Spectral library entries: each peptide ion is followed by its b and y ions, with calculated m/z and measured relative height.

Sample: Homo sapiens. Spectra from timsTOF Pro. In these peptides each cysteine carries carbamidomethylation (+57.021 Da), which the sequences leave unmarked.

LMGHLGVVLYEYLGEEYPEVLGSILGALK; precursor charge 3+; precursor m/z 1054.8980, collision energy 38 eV
331.234=56.5 "y3";388.255=41.4 "y4";501.340=41.4 "y5";598.866=95.8 "y12++";614.424=25.5 "y6";
680.398=46.9 "y13++";688.358=77.2 "b12++";701.456=31.0 "y7";708.386=75.9 "b7";744.900=100.0 "b13++";
758.477=51.7 "y8";807.455=31.0 "b8";809.440=74.5 "y15++";837.932=74.5 "b15++";837.951=73.8 "y16++";
871.561=29.0 "y9";894.493=35.2 "y17++";902.453=38.6 "b16++";920.539=76.6 "b9";970.630=53.8 "y10";
983.985=46.9 "b17++";1040.546=49.0 "y19++";1083.602=25.5 "b10";1099.672=46.2 "y11";1196.725=44.8 "y12";
1203.109=60.0 "b21++";1488.792=41.4 "b13"

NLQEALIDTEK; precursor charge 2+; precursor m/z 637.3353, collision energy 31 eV
485.235=38.5 "b4";556.273=62.1 "b5";605.314=71.4 "y5";669.357=26.7 "b6";718.398=50.3 "y6";
789.435=100.0 "y7";918.478=56.5 "y8";1046.536=41.0 "y9"

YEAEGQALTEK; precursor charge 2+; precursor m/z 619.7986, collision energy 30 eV
364.150=94.2 "b3";561.324=56.7 "y5";689.383=54.8 "y6";746.404=52.9 "y7";862.394=71.1 "b8";
875.447=60.6 "y8";946.484=56.7 "y9";1092.484=100.0 "b10"

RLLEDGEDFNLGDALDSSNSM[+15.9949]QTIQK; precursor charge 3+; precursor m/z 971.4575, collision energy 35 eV
275.171=100.0 "y2";388.255=38.4 "y3";464.722=60.2 "b8++";489.303=55.5 "y4";512.319=35.1 "b4";
526.756=5.7 "y9++";570.272=76.3 "y10++";595.278=27.0 "b10++";617.362=46.9 "y5";627.346=64.0 "b5";
627.785=11.4 "y11++";651.820=46.9 "b11++";684.367=18.5 "b6";737.844=74.9 "b13++";764.397=36.5 "y6";
773.363=56.4 "b14++";805.870=45.0 "y15++";813.410=59.2 "b7";829.905=43.6 "b15++";851.429=57.3 "y7";
862.412=57.8 "y16++";919.433=34.6 "y17++";928.437=23.2 "b8";930.934=52.6 "b17++";965.472=10.9 "y8";
974.450=46.9 "b18++";1052.504=49.3 "y9";1075.505=24.2 "b9";1139.536=21.3 "y10";1189.548=30.3 "b10";
1212.535=20.4 "b22++";1254.563=10.4 "y11";1263.058=33.2 "b23++";1302.632=11.4 "b11";1319.600=37.5 "b24++";
1359.654=21.8 "b12";1383.630=21.3 "b25++";1545.718=12.3 "b14";1610.733=15.6 "y15"

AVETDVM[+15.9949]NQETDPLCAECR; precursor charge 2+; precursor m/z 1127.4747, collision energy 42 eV
464.192=100.0 "y3";516.230=85.9 "b5";535.229=63.5 "y4";695.260=52.9 "y5";762.334=98.8 "b7";
1004.435=41.2 "b9";1349.553=43.5 "b12"

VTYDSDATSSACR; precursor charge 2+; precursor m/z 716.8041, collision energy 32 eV
335.150=38.1 "y2";364.187=50.3 "b3";406.187=46.5 "y3";479.214=49.0 "b4";493.219=100.0 "y4";
566.246=93.6 "b5";580.251=46.5 "y5";681.273=39.4 "b6";681.298=80.0 "y6";752.310=34.2 "b7";
752.336=52.9 "y7";867.362=50.3 "y8";940.389=29.7 "b9";954.395=70.9 "y9";1069.422=33.5 "y10";
1232.485=30.3 "y11"